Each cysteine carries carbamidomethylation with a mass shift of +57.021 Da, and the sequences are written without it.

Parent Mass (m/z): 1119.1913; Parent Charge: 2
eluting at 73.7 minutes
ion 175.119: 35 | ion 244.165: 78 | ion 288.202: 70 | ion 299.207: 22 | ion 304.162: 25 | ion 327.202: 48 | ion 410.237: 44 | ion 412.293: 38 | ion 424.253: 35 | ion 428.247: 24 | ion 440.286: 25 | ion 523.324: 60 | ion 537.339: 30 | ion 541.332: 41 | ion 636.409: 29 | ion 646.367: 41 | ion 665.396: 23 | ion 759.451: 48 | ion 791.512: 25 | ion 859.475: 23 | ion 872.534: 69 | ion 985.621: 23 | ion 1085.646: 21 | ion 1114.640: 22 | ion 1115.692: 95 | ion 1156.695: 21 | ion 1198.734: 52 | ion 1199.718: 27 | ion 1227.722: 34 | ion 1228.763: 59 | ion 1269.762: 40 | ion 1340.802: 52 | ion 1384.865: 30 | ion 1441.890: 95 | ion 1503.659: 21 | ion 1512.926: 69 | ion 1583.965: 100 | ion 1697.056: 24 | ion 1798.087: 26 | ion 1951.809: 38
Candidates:
* LLGGVTIAAGGVLPNIHAILLPK 90%
Elemental formula: C105H181N27O26 | Theoretical neutral mass: 2236.3671 Da | Mass error: +0.4 ppm | Bonds covered: 10 of 22 | Protein: Histone H2A (PTTT1_LOCUS54845, A0A8J9X9J9) | Protein's organism: Phaeodactylum tricornutum | Residues the ladder does not order: L1-V5, G11-V12, P14-I16, H17-L21, P22-K23
Fragment assignments:
ion 175.119: 35 (n/a) | ion 244.165: 78 (y2) | ion 288.202: 70 (n/a) | ion 299.207: 22 (n/a) | ion 304.162: 25 (n/a) | ion 327.202: 48 (int. LGGV) | ion 410.237: 44 (n/a) | ion 412.293: 38 (a5) | ion 424.253: 35 (int. VLPN) | ion 428.247: 24 (n/a) | ion 440.286: 25 (b5) | ion 523.324: 60 (b6-H2O) | ion 537.339: 30 (n/a) | ion 541.332: 41 (b6) | ion 636.409: 29 (b7-H2O) | ion 646.367: 41 (int. PNIHAI) | ion 665.396: 23 (n/a) | ion 759.451: 48 (n/a) | ion 791.512: 25 (y7) | ion 859.475: 23 (n/a) | ion 872.534: 69 (n/a) | ion 985.621: 23 (n/a) | ion 1085.646: 21 (n/a) | ion 1114.640: 22 (n/a) | ion 1115.692: 95 (y10) | ion 1156.695: 21 (n/a) | ion 1198.734: 52 (n/a) | ion 1199.718: 27 (n/a) | ion 1227.722: 34 (n/a) | ion 1228.763: 59 (y11) | ion 1269.762: 40 (n/a) | ion 1340.802: 52 (n/a) | ion 1384.865: 30 (y13) | ion 1441.890: 95 (y14) | ion 1503.659: 21 (n/a) | ion 1512.926: 69 (y15) | ion 1583.965: 100 (y16) | ion 1697.056: 24 (y17) | ion 1798.087: 26 (y18) | ion 1951.809: 38 (n/a)

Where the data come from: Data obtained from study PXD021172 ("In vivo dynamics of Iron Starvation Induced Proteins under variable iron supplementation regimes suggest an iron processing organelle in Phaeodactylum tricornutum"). The biological material was derived from Phaeodactylum tricornutum. The sample: material: cells. Proteins were digested with trypsin. Source instrument: Q Exactive Plus.